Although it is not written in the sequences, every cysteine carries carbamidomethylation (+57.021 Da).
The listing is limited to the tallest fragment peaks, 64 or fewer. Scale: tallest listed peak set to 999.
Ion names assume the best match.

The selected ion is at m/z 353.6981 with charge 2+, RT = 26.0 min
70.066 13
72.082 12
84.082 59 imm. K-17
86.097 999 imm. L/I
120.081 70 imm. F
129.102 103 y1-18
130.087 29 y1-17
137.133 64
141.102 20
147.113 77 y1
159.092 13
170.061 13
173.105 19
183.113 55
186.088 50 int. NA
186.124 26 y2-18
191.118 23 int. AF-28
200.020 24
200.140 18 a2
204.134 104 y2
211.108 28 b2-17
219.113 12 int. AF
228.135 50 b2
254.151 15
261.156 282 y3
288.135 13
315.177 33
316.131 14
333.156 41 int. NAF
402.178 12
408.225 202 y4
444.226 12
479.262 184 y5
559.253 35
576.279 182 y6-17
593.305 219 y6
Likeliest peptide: INAFGGK (0.99)
PTMs: none | Formula: C32H51N9O9 | Error: +1.0 ppm | Intensity explained: 88% | Bond coverage: 6 of 6 | From protein: Aldehyde-alcohol dehydrogenase (adhE, A0A0B7H3C5) | Residues whose order the peaks leave open: none

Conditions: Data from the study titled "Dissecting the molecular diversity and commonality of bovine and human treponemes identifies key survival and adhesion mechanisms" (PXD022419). Conditions of this sample: organism: Treponema phagedenis; material: cell pellet. enzyme=trypsin. Which instrument? Q Exactive.